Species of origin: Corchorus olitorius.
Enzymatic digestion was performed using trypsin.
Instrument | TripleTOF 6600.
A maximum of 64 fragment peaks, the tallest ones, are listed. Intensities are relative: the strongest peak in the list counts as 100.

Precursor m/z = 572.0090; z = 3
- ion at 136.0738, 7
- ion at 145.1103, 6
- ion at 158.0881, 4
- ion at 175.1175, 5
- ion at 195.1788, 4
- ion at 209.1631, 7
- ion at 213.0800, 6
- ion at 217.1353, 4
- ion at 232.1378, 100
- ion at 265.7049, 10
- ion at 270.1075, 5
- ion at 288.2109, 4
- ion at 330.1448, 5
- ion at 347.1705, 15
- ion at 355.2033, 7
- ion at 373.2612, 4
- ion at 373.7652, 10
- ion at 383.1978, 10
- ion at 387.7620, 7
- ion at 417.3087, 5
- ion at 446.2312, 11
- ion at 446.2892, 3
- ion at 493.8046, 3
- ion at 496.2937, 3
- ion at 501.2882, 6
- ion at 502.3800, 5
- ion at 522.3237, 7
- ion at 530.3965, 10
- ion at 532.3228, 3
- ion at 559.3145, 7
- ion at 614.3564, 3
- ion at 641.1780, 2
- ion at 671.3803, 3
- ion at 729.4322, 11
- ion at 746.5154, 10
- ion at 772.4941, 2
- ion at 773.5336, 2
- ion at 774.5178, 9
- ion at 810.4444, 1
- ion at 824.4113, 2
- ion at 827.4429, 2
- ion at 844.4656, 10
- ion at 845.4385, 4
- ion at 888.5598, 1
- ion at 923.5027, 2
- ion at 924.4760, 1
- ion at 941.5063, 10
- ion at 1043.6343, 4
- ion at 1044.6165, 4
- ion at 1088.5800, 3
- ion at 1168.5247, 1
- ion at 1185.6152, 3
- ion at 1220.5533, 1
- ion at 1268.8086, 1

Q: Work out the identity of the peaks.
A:
* 232.1378 = y2
* 530.3965 = b2
* 265.7049 = b2^2+
* 383.1978 = int PDGI
* 746.5154 = a4
* 774.5178 = b4
* 387.7620 = b4^2+
* 522.3237 = b7^2+
* 209.1631 = b1^2+
* 145.1103 = cleaved tag
* 417.3087 = b1
* 175.1175 = y1
* 502.3800 = a2
* 270.1075 = int PDG
* 158.0881 = y1-17
* 1043.6343 = b7
* 493.8046 = b6^2+
* 923.5027 = y9-17

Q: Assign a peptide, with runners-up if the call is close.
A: (+144.10)-K(+144.10)LPFPDGILVNGR [confident, 99%]

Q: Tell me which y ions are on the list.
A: y1 and y2.

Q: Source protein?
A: Multicopper oxidase, type 1 (COLO4_26051, A0A1R3HZ71), residues 184 to 196.